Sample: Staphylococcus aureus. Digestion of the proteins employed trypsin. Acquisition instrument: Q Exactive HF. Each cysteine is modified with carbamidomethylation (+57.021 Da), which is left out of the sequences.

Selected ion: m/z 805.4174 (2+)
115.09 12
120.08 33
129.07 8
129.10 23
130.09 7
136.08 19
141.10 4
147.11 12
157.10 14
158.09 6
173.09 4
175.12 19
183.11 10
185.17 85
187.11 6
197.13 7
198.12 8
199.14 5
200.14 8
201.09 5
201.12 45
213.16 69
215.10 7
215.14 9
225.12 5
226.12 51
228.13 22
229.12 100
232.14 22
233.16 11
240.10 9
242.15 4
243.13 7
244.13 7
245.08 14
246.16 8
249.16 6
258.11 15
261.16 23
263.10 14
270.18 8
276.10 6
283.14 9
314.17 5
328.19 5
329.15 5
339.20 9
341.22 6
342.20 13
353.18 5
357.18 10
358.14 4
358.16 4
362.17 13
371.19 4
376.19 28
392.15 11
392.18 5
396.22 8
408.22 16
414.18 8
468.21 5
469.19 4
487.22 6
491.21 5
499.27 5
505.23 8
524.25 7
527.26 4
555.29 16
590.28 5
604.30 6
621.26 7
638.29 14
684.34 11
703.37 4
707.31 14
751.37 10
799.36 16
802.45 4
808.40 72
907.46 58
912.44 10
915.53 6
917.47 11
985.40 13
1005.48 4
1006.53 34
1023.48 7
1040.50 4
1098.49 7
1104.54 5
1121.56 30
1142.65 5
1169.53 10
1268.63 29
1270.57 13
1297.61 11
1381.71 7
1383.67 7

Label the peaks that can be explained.
120.08 -> imm(F), 136.08 -> imm(Y), 158.09 -> y1-NH3, 175.12 -> y1, 201.12 -> a2, 229.12 -> b2, 232.14 -> y2, 270.18 -> VGL internal, 314.17 -> DVV internal, 342.20 -> b3, 362.17 -> FDV internal, 371.19 -> DVVG internal, 376.19 -> IFD internal, 505.23 -> EIFD internal, 524.25 -> y4, 604.30 -> b5, 621.26 -> y5-NH3, 638.29 -> y5, 703.37 -> b6, 751.37 -> y6, 808.40 -> y7, 907.46 -> y8, 1006.53 -> y9, 1121.56 -> y10, 1268.63 -> y11, 1381.71 -> y12

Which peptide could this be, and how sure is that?
VEIFDVVGLNYEGR - 0.99
Probable co-eluting peptide: VLVGAEQLDEFFNK [z=2] - 147.11 -> y1, 213.16 -> b2, 261.16 -> y2, 408.22 -> y3, 555.29 -> y4, 684.34 -> y5, 799.36 -> y6, 912.44 -> y7, 1040.50 -> y8, 1297.61 -> y11